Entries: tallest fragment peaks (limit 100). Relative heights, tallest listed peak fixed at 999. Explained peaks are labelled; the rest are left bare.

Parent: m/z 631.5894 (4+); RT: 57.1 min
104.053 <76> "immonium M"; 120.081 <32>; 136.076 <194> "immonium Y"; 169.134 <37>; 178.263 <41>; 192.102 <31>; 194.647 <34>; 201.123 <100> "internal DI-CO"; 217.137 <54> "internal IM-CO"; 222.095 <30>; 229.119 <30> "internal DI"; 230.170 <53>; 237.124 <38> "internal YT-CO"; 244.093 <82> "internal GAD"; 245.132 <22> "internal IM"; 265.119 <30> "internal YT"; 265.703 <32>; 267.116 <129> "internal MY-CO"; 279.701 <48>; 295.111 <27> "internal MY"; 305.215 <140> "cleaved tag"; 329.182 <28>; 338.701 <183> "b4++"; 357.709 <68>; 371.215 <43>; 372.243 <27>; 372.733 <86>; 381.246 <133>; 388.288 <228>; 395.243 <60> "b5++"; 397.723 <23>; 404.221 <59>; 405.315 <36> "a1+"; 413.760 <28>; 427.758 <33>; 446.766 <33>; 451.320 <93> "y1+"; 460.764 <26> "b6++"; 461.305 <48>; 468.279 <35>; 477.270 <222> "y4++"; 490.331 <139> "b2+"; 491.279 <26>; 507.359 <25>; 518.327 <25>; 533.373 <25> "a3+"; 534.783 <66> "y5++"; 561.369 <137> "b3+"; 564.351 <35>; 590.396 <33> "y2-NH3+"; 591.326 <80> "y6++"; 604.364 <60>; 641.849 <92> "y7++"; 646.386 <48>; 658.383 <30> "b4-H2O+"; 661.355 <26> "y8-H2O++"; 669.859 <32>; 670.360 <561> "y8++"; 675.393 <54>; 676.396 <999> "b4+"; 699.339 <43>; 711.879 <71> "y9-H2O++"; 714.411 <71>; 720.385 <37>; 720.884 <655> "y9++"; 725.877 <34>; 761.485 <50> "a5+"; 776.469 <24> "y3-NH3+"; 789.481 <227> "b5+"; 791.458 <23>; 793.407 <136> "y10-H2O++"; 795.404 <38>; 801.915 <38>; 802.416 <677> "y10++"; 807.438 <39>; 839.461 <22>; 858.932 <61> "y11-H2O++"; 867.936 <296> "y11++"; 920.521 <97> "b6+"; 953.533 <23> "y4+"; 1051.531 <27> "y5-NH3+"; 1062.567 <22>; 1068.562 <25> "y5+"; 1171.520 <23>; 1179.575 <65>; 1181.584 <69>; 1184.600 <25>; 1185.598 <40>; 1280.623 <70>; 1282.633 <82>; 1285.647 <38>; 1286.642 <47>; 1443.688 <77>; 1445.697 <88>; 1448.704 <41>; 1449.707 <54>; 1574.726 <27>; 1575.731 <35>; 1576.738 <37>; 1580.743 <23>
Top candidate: K(+304.21)GADIMYTGTLDC(+57.02)WRK(+304.21)
Estimated probability: 99%
Not ruled out: none
PTMs: a TMTpro tag on K1, carbamidomethylation on C13 and a TMTpro tag on K16
Theoretical neutral mass: 2522.3271 Da
Intensity explained: 69%
Backbone bonds with an ion: 12 of 15
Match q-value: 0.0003
Protein's organism: Mus musculus
Measured neutral mass: 2522.328 Da
Order taken from the database: K1-G2, C13-R15

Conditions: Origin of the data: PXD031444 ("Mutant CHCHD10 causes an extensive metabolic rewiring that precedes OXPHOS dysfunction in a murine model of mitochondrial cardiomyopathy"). The sample was sourced from Mus musculus. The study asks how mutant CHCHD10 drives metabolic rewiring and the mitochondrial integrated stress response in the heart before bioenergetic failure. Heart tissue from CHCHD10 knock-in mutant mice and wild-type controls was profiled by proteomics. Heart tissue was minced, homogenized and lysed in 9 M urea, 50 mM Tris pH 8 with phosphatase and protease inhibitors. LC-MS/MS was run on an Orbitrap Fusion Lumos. The sample: material: heart. Peptides were generated by digestion with trypsin. The peptide ions were fragmented by HCD; the mass spectrometer was Orbitrap Fusion Lumos.